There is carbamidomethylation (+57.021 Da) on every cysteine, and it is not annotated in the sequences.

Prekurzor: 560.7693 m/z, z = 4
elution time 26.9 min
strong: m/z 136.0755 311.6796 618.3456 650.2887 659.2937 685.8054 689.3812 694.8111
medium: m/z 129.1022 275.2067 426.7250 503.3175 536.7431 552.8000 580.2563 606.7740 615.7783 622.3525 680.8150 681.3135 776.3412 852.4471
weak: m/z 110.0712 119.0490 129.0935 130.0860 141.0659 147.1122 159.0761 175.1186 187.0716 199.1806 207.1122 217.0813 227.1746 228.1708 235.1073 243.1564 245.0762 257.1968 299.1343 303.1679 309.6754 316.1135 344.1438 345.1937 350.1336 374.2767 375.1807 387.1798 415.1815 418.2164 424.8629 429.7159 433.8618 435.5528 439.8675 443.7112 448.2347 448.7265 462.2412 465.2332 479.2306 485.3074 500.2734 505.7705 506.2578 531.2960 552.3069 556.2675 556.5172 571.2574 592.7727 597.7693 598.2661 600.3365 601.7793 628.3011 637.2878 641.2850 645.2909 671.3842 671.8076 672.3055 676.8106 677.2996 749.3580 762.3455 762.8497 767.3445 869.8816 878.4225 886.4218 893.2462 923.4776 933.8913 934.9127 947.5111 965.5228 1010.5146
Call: GKYREDHADSASAYADEVKK - secure, 99%
Modifications: none | Elemental formula: C95H146N28O35 | Theoretical neutral mass: 2239.0505 Da | Precursor error: -1.1 ppm | Share of listed intensity explained: 75% | From protein: Ethanolamine-phosphate phospho-lyase (ETNPPL, Q8TBG4) | Protein positions: 176-195 | Observed mass: 2239.048 Da
Fragment assignments: {"147.1122": "y1", "275.2067": "y2", "374.2767": "y3", "503.3175": "y4", "618.3456": "y5", "309.6754": "y5++", "689.3812": "y6", "345.1937": "y6++", "852.4471": "y7", "426.7250": "y7++", "923.4776": "y8", "462.2412": "y8++", "1010.5146": "y9", "749.3580": "b6", "375.1807": "b6++", "886.4218": "b7", "443.7112": "b7++", "479.2306": "b8++", "536.7431": "b9++", "580.2563": "b10++", "387.1798": "b10+++", "615.7783": "b11++", "659.2937": "b12++", "439.8675": "b12+++", "694.8111": "b13++", "776.3412": "b14++", "933.8913": "b17++", "129.1022": "y1-H2O", "130.0860": "y1-NH3", "257.1968": "y2-H2O", "485.3074": "y4-H2O", "243.1564": "y4-H2O++", "600.3365": "y5-H2O", "418.2164": "y7-NH3++", "571.2574": "b10-H2O++", "606.7740": "b11-H2O++", "650.2887": "b12-H2O++", "685.8054": "b13-H2O++", "767.3445": "b14-H2O++", "556.2675": "p-H2O++++", "556.5172": "p-NH3++++", "141.0659": "internal-SA-H2O", "159.0761": "internal-SA", "187.0716": "internal-AD", "207.1122": "internal-AY-CO", "217.0813": "internal-ED-CO", "228.1708": "internal-VK", "235.1073": "internal-AY", "245.0762": "internal-ED", "316.1135": "internal-ADE", "344.1438": "internal-DEV", "350.1336": "internal-YAD", "415.1815": "internal-ADEV", "110.0712": "immonium H", "136.0755": "immonium Y"}

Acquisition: Organism(s): Homo sapiens. Peptides were generated by digestion with trypsin. Ions fragmented via HCD.